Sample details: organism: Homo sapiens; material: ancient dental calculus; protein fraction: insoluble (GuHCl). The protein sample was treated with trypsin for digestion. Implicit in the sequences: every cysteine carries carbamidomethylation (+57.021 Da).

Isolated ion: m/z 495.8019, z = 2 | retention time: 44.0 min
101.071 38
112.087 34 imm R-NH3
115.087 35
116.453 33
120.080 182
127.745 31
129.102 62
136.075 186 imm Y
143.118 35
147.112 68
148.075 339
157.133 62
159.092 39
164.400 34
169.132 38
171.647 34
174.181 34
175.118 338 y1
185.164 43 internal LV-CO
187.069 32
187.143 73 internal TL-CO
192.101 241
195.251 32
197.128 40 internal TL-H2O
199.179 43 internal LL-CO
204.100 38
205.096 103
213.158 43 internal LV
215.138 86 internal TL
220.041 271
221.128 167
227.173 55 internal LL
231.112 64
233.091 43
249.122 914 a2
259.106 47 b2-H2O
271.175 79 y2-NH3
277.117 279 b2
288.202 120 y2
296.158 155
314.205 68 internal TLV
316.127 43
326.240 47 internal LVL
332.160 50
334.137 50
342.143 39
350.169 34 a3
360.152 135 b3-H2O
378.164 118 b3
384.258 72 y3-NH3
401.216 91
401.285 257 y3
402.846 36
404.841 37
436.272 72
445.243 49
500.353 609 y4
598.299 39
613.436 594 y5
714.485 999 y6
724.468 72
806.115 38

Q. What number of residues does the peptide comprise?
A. It has 8 residues.

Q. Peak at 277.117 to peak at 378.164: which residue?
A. The spacing of 101.047 matches threonine (T), whose residue mass is 101.048.

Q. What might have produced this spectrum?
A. [+42.0106]-AYTLVLLR
Certainty: high

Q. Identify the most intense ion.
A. m/z 714.485: y6, the last 6 residues (TLVLLR), charge 1+.

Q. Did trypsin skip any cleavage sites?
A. None present.

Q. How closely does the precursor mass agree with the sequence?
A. Computed m/z 495.8028, giving -1.7 ppm error.

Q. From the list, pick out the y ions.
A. y1, y2, y3, y4, y5 and y6.